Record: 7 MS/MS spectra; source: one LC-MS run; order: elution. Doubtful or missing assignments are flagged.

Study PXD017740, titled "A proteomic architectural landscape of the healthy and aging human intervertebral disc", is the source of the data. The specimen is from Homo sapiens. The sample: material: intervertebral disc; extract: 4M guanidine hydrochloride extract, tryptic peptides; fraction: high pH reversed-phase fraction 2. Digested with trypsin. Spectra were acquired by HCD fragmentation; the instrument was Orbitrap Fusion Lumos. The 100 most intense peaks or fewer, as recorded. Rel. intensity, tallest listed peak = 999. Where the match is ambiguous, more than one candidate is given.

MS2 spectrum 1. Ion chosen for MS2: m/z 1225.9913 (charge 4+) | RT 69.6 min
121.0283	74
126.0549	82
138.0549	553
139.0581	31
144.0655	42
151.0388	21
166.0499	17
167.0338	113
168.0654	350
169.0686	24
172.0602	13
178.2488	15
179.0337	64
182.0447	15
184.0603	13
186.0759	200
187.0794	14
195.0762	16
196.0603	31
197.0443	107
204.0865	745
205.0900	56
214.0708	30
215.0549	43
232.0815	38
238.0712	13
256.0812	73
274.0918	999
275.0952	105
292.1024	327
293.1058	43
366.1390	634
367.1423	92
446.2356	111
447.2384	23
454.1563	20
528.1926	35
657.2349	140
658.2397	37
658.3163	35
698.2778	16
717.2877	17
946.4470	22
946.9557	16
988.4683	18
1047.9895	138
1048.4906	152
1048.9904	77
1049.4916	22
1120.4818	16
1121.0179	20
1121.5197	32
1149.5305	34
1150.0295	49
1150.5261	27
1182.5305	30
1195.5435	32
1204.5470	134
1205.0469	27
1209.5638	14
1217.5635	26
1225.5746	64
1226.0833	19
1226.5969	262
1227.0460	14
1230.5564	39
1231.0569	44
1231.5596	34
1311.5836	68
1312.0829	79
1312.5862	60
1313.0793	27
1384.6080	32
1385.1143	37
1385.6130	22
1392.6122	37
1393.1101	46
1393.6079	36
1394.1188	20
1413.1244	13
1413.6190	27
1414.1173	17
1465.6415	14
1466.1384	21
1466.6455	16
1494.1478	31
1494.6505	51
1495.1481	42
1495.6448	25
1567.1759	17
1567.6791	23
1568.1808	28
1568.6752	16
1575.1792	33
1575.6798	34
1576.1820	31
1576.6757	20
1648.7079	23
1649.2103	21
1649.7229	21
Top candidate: unassigned

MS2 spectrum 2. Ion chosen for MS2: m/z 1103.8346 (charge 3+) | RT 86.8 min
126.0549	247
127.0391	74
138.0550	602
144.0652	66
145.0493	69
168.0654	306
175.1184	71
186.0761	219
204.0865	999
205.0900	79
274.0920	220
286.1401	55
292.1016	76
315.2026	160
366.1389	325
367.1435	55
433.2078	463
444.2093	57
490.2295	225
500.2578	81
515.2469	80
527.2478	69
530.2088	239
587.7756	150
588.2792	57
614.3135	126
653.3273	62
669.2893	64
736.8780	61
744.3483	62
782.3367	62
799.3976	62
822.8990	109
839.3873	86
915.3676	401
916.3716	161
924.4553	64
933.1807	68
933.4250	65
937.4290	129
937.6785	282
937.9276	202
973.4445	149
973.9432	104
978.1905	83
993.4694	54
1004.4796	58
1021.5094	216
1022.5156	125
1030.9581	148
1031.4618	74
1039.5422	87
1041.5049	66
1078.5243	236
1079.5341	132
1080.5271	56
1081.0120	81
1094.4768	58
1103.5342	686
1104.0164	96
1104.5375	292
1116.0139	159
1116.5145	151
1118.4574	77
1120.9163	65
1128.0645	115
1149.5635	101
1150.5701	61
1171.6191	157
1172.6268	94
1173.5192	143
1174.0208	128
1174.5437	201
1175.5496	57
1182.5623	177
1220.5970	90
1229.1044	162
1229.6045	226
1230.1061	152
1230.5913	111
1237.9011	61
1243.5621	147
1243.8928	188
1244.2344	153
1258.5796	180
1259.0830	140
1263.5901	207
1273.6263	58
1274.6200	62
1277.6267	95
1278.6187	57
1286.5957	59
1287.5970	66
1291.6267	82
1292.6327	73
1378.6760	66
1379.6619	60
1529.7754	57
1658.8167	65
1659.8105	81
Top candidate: ADGTVNQIEGEATPVNLTEPAK with an N-glycan of about 1054 Da, composition not settled, taking the precursor as the M+1 isotope peak
Estimated probability: 90%
Fragment matches:
| m/z | ion |
|---|---|
| 315.20 | y3 |
| 444.21 | b5 |
| 799.40 | b8 |
| 1286.60 | b13 |
| 669.29 | b7-NH3 |
| 138.06 | HexNAc fragment |
| 144.07 | HexNAc fragment |
| 168.07 | HexNAc-2H2O |
| 186.08 | HexNAc-H2O |
| 204.09 | HexNAc |
| 366.14 | HexHexNAc |
| 1229.10 | Y1++ |
| 205.09 | HexNAc M+1 |
| 367.14 | HexHexNAc M+1 |
| 1229.60 | Y1++ M+1 |
| 1230.11 | Y1++ M+2 |
| 1287.60 | b13 M+1 |

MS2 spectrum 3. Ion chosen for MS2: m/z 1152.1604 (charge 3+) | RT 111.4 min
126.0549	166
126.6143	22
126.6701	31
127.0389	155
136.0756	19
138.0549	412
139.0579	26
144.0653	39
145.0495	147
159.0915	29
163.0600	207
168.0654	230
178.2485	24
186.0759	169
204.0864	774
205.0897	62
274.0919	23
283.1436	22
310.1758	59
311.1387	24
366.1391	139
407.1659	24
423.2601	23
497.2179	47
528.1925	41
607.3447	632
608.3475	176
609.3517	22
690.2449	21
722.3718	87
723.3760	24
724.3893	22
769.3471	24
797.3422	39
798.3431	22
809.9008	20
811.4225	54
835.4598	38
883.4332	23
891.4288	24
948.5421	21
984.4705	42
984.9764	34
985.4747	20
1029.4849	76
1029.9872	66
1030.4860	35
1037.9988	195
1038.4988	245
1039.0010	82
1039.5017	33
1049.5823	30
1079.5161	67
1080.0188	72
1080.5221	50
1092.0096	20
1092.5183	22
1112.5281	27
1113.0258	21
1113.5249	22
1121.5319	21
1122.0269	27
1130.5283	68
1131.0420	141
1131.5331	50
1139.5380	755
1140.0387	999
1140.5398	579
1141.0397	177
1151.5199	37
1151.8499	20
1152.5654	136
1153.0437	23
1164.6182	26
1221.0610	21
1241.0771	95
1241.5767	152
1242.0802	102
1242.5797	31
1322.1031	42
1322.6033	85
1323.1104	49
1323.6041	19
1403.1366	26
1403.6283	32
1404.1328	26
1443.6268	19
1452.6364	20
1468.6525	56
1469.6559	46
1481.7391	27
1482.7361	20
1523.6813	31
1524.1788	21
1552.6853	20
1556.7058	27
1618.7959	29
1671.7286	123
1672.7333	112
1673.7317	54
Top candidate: YFWYHN[Glycan:HexNAc2Hex6]DTLLDPSLYK isolated at M+1
Estimated probability: 90%
Cleavages seen: 11 of 15; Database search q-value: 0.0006
Fragment matches:
| m/z | ion |
|---|---|
| 310.18 | y2 |
| 423.26 | y3 |
| 607.34 | y5 |
| 722.37 | y6 |
| 835.46 | y7 |
| 948.54 | y8 |
| 1049.58 | y9 |
| 1164.62 | y10 |
| 311.14 | b2 |
| 497.22 | b3 |
| 797.34 | b5 |
| 1468.65 | b11 |
| 283.14 | a2 |
| 769.35 | a5 |
| 138.05 | HexNAc fragment |
| 144.07 | HexNAc fragment |
| 168.07 | HexNAc-2H2O |
| 186.08 | HexNAc-H2O |
| 204.09 | HexNAc |
| 366.14 | HexHexNAc |
| 528.19 | Hex2HexNAc |
| 1038.00 | Y0++ |
| 1139.54 | Y1++ |
| 1241.08 | Y2++ |
| 1322.10 | Y3++ |
| 1403.14 | Y4++ |
| 136.08 | immonium Y |
| 159.09 | immonium W |
| 139.06 | HexNAc fragment M+1 |
| 205.09 | HexNAc M+1 |
| 608.35 | y5 M+1 |
| 609.35 | y5 M+2 |
| 723.38 | y6 M+1 |
| 798.34 | b5 M+1 |
| 1038.50 | Y0++ M+1 |
| 1039.00 | Y0++ M+2 |
| 1039.50 | Y0++ M+3 |
| 1140.04 | Y1++ M+1 |
| 1140.54 | Y1++ M+2 |
| 1141.04 | Y1++ M+3 |
| 1241.58 | Y2++ M+1 |
| 1242.08 | Y2++ M+2 |
| 1242.58 | Y2++ M+3 |
| 1322.60 | Y3++ M+1 |
| 1323.11 | Y3++ M+2 |
| 1323.60 | Y3++ M+3 |
| 1403.63 | Y4++ M+1 |
| 1404.13 | Y4++ M+2 |
| 1469.66 | b11 M+1 |

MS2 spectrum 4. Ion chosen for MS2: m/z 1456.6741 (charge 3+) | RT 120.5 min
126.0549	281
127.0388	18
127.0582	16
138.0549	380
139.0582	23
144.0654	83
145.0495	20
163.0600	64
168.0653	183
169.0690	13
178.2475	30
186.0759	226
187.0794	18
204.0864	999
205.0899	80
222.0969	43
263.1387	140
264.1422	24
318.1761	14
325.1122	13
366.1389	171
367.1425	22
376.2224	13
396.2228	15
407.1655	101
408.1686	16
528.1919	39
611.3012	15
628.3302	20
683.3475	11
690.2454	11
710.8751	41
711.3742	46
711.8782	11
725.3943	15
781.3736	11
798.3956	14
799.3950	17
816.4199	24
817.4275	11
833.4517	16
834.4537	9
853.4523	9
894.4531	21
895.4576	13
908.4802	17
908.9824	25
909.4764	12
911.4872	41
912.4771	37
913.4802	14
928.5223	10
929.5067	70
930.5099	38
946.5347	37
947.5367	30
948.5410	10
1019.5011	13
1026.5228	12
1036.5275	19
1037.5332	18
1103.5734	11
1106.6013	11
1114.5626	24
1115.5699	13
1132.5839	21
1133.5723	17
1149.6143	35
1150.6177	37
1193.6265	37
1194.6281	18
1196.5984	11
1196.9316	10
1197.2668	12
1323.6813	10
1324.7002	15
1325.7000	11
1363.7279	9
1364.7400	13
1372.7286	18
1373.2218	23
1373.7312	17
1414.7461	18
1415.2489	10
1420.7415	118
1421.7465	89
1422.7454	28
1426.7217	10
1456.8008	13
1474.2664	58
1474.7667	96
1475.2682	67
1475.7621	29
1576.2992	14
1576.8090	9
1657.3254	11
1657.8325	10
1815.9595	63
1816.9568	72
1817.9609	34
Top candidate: IADTN[Glycan:HexNAc4Hex5]ITSIPQGLPPSLTELHLDGNK isolated at M+1
Estimated probability: 90%
Cleavages seen: 8 of 25; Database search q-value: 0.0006
Fragment matches:
| m/z | ion |
|---|---|
| 318.18 | y3 |
| 683.35 | y6 |
| 1026.52 | y9 |
| 1323.68 | y12 |
| 1420.74 | y13 |
| 710.88 | y13++ |
| 1815.96 | y17 |
| 908.48 | y17++ |
| 628.33 | b6 |
| 816.42 | b8 |
| 929.51 | b9 |
| 1324.70 | b13 |
| 1106.60 | y21-H2O++ |
| 611.30 | b6-NH3 |
| 711.37 | b7-H2O |
| 798.40 | b8-H2O |
| 799.40 | b8-NH3 |
| 911.49 | b9-H2O |
| 912.48 | b9-NH3 |
| 1193.63 | b12-H2O |
| 138.05 | HexNAc fragment |
| 144.07 | HexNAc fragment |
| 168.07 | HexNAc-2H2O |
| 186.08 | HexNAc-H2O |
| 204.09 | HexNAc |
| 366.14 | HexHexNAc |
| 528.19 | Hex2HexNAc |
| 1372.73 | Y0++ |
| 1474.27 | Y1++ |
| 396.22 | IPQG internal |
| 139.06 | HexNAc fragment M+1 |
| 169.07 | HexNAc-2H2O M+1 |
| 187.08 | HexNAc-H2O M+1 |
| 205.09 | HexNAc M+1 |
| 367.14 | HexHexNAc M+1 |
| 817.43 | b8 M+1 |
| 908.98 | y17++ M+1 |
| 909.48 | y17++ M+2 |
| 913.48 | b9-NH3 M+1 |
| 930.51 | b9 M+1 |
| 1194.63 | b12-H2O M+1 |
| 1325.70 | b13 M+1 |
| 1373.22 | Y0++ M+1 |
| 1373.73 | Y0++ M+2 |
| 1421.75 | y13 M+1 |
| 1422.75 | y13 M+2 |
| 1474.77 | Y1++ M+1 |
| 1475.27 | Y1++ M+2 |
| 1475.76 | Y1++ M+3 |
| 1816.96 | y17 M+1 |
| 1817.96 | y17 M+2 |

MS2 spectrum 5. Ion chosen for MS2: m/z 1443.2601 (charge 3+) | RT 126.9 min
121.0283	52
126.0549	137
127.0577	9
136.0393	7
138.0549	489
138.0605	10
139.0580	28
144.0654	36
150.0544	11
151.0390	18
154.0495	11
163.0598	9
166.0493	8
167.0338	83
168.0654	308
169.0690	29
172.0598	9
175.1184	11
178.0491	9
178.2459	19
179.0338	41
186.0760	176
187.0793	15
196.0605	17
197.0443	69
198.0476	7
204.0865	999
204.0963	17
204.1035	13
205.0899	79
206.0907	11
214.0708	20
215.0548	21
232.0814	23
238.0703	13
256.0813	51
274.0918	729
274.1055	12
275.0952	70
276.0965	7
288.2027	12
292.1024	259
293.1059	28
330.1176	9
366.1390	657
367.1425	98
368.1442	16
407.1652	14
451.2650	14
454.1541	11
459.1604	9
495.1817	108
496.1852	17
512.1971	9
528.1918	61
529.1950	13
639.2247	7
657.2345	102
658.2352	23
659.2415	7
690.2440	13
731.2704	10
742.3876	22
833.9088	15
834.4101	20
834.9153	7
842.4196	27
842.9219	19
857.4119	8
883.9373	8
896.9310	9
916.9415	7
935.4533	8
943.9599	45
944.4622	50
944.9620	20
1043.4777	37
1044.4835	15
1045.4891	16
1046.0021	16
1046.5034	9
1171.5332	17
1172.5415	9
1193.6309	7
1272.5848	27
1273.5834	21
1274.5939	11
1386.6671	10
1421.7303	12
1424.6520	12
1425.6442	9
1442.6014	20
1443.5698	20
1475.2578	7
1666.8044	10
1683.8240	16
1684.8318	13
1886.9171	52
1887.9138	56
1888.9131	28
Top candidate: LAN[Glycan:HexNAc6Hex7NeuAc1]LTQGEDQYYLR
Estimated probability: 90%
Cleavages seen: 7 of 13; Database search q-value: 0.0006
Fragment matches:
| m/z | ion |
|---|---|
| 175.12 | y1 |
| 288.20 | y2 |
| 451.27 | y3 |
| 742.39 | y5 |
| 1043.48 | y8 |
| 1171.53 | y9 |
| 1272.58 | y10 |
| 138.05 | HexNAc fragment |
| 144.07 | HexNAc fragment |
| 168.07 | HexNAc-2H2O |
| 186.08 | HexNAc-H2O |
| 204.09 | HexNAc |
| 274.09 | NeuAc-H2O |
| 292.10 | NeuAc |
| 366.14 | HexHexNAc |
| 528.19 | Hex2HexNAc |
| 657.23 | HexHexNAcNeuAc |
| 842.42 | Y0++ |
| 943.96 | Y1++ |
| 1045.49 | Y2++ |
| 1683.82 | Y0 |
| 1886.92 | Y1 |
| 139.06 | HexNAc fragment M+1 |
| 169.07 | HexNAc-2H2O M+1 |
| 187.08 | HexNAc-H2O M+1 |
| 205.09 | HexNAc M+1 |
| 206.09 | HexNAc M+2 |
| 275.10 | NeuAc-H2O M+1 |
| 276.10 | NeuAc-H2O M+2 |
| 293.11 | NeuAc M+1 |
| 367.14 | HexHexNAc M+1 |
| 368.14 | HexHexNAc M+2 |
| 529.20 | Hex2HexNAc M+1 |
| 658.24 | HexHexNAcNeuAc M+1 |
| 659.24 | HexHexNAcNeuAc M+2 |
| 842.92 | Y0++ M+1 |
| 944.46 | Y1++ M+1 |
| 944.96 | Y1++ M+2 |
| 1044.48 | y8 M+1 |
| 1172.54 | y9 M+1 |
| 1273.58 | y10 M+1 |
| 1274.59 | y10 M+2 |
| 1684.83 | Y0 M+1 |
| 1887.91 | Y1 M+1 |
| 1888.91 | Y1 M+2 |

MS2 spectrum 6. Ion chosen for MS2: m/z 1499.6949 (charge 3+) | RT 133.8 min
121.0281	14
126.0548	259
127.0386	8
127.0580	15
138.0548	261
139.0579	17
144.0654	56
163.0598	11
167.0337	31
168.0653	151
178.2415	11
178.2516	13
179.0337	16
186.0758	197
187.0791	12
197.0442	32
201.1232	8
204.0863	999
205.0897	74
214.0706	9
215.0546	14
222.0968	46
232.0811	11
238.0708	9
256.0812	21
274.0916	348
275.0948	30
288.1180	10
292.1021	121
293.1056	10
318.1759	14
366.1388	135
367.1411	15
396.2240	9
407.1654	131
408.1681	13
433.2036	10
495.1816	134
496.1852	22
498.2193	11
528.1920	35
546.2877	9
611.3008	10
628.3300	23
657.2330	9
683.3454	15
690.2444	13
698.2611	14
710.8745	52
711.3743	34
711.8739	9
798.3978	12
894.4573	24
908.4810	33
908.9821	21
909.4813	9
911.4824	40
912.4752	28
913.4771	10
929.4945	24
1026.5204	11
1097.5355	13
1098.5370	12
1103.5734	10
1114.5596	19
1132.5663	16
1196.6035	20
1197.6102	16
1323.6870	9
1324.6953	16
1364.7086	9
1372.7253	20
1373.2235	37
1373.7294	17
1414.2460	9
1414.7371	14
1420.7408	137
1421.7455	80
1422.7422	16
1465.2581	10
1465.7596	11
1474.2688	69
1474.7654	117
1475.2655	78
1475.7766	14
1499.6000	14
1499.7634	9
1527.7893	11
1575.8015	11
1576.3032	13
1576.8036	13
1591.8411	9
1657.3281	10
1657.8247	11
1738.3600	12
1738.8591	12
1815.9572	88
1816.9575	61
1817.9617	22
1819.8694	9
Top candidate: IADTN[Glycan:HexNAc4Hex4NeuAc1]ITSIPQGLPPSLTELHLDGNK isolated at M+1
Estimated probability: 90%
Cleavages seen: 7 of 25; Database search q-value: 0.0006
Fragment matches:
| m/z | ion |
|---|---|
| 318.18 | y3 |
| 433.20 | y4 |
| 683.35 | y6 |
| 1026.52 | y9 |
| 1420.74 | y13 |
| 710.87 | y13++ |
| 1815.96 | y17 |
| 908.48 | y17++ |
| 628.33 | b6 |
| 929.49 | b9 |
| 498.22 | b5-NH3 |
| 611.30 | b6-NH3 |
| 798.40 | b8-H2O |
| 911.48 | b9-H2O |
| 138.05 | HexNAc fragment |
| 144.07 | HexNAc fragment |
| 168.07 | HexNAc-2H2O |
| 186.08 | HexNAc-H2O |
| 204.09 | HexNAc |
| 274.09 | NeuAc-H2O |
| 292.10 | NeuAc |
| 366.14 | HexHexNAc |
| 528.19 | Hex2HexNAc |
| 1372.73 | Y0++ |
| 1474.27 | Y1++ |
| 1575.80 | Y2++ |
| 201.12 | SI internal |
| 288.12 | ADT internal |
| 396.22 | IPQG internal |
| 139.06 | HexNAc fragment M+1 |
| 187.08 | HexNAc-H2O M+1 |
| 205.09 | HexNAc M+1 |
| 275.09 | NeuAc-H2O M+1 |
| 293.11 | NeuAc M+1 |
| 367.14 | HexHexNAc M+1 |
| 711.37 | y13++ M+1 |
| 711.87 | y13++ M+2 |
| 908.98 | y17++ M+1 |
| 909.48 | y17++ M+2 |
| 1373.22 | Y0++ M+1 |
| 1373.73 | Y0++ M+2 |
| 1421.75 | y13 M+1 |
| 1422.74 | y13 M+2 |
| 1474.77 | Y1++ M+1 |
| 1475.27 | Y1++ M+2 |
| 1475.78 | Y1++ M+3 |
| 1576.30 | Y2++ M+1 |
| 1576.80 | Y2++ M+2 |
| 1816.96 | y17 M+1 |
| 1817.96 | y17 M+2 |

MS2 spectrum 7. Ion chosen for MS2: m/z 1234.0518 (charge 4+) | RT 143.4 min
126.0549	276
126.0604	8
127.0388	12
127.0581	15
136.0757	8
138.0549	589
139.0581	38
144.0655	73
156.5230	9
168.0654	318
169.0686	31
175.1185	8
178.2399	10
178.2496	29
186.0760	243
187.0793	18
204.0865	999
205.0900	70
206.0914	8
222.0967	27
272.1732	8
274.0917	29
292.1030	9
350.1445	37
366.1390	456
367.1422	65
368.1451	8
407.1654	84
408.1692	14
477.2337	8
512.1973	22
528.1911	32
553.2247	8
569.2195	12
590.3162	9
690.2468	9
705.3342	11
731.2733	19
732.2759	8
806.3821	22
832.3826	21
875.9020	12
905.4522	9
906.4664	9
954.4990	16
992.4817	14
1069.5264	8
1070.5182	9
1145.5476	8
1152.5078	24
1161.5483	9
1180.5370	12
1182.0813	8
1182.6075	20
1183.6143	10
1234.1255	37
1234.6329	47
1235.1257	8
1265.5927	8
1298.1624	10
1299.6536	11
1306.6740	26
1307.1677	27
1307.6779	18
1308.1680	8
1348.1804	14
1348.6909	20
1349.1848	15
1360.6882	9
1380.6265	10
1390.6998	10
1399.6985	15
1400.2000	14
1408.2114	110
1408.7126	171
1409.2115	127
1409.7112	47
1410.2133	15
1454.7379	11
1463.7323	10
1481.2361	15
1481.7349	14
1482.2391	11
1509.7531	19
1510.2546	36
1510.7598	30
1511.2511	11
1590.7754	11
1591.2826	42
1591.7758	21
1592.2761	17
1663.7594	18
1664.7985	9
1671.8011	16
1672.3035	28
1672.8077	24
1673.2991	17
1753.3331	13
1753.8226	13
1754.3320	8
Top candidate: unassigned